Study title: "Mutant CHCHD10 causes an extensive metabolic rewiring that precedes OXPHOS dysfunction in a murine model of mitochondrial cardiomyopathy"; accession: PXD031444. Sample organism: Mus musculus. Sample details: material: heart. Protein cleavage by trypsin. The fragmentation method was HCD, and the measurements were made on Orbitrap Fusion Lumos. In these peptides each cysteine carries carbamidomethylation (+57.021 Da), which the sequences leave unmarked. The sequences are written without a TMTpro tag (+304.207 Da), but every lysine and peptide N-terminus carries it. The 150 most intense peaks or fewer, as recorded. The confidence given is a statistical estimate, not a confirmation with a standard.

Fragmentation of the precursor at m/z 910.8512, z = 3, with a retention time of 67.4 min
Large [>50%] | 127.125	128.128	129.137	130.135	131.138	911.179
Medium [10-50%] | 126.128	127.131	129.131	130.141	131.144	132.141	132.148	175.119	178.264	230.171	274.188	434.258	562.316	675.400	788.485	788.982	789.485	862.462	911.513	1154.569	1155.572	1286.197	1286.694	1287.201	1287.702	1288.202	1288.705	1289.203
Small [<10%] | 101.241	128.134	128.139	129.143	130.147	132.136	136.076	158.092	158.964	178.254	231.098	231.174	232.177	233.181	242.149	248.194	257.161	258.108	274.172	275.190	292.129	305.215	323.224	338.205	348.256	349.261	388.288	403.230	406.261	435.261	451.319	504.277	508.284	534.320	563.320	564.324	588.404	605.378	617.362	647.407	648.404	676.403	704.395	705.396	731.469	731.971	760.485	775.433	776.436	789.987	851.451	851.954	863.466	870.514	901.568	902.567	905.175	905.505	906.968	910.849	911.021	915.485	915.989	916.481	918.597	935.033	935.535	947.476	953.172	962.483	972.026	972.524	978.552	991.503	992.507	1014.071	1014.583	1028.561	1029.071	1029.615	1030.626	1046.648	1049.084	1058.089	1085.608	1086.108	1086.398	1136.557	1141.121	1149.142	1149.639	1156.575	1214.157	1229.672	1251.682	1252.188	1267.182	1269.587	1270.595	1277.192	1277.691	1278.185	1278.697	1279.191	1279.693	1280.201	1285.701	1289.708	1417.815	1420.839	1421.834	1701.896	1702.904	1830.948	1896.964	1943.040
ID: EQILLQKDYESASLTEVR
ID confidence: very likely
Chemical formula: C108[13C]14H202N26[15N]4O39 | Calculated monoisotopic mass: 2729.5097 Da | Intensity explained: 72% | Bond coverage: 17 of 17 | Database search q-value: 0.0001 | Residues the ladder does not order: none
Assigned peaks: reporter ion at 126.13, reporter ion at 127.13, reporter ion at 127.13, reporter ion at 128.13, reporter ion at 128.13, reporter ion at 128.14, reporter ion at 129.13, reporter ion at 129.14, reporter ion at 129.14, reporter ion at 130.14, reporter ion at 130.14, reporter ion at 130.15, reporter ion at 131.14, reporter ion at 131.14, reporter ion at 132.14, reporter ion at 132.14, reporter ion at 132.15, Y immonium at 136.08, y1-NH3 at 158.09, y1 at 175.12, int(TE) at 231.10, int(QI) at 242.15, y2-NH3 at 257.16, y2 at 274.19, y2 isotope at 275.19, whole tag at 305.22, y3 at 403.23, a1 at 406.26, b1 at 434.26, b1 isotope at 435.26, y4 at 504.28, a2 at 534.32, b2 at 562.32, b2 isotope at 563.32, b2 2nd isotope at 564.32, y5 at 617.36, a3 at 647.41, a3 isotope at 648.40, b3 at 675.40, b3 isotope at 676.40, y6 at 704.40, y6 isotope at 705.40, b7++ at 731.47, b7++ isotope at 731.97, a4 at 760.49, y7 at 775.43, y7 isotope at 776.44, b4 at 788.49, b4 isotope at 789.49, y12++ at 851.45, y12++ isotope at 851.95, y8 at 862.46, y8 isotope at 863.47, b9++ at 870.51, b5 at 901.57, b5 isotope at 902.57, p-NH3+++ at 905.18, p-NH3+++ isotope at 905.51, y13-NH3++ at 906.97, p+++ at 910.85, y13++ at 915.49, y13++ isotope at 915.99, b10++ at 935.03, b10++ isotope at 935.54, y14++ at 972.03, y14++ isotope at 972.52, b11++ at 978.55, y9 at 991.50, y9 isotope at 992.51, b12++ at 1014.07, y15++ at 1028.56, y15++ isotope at 1029.07, y10-H2O at 1136.56, y17++ at 1149.14, y17++ isotope at 1149.64, y10 at 1154.57, y10 isotope at 1155.57, y10 2nd isotope at 1156.58, y11 at 1269.59, y11 isotope at 1270.60, b17++ at 1278.70, b17++ isotope at 1279.19, b17++ 2nd isotope at 1279.69, b17++ 3rd isotope at 1280.20, y12 at 1701.90, y12 isotope at 1702.90, y14 at 1943.04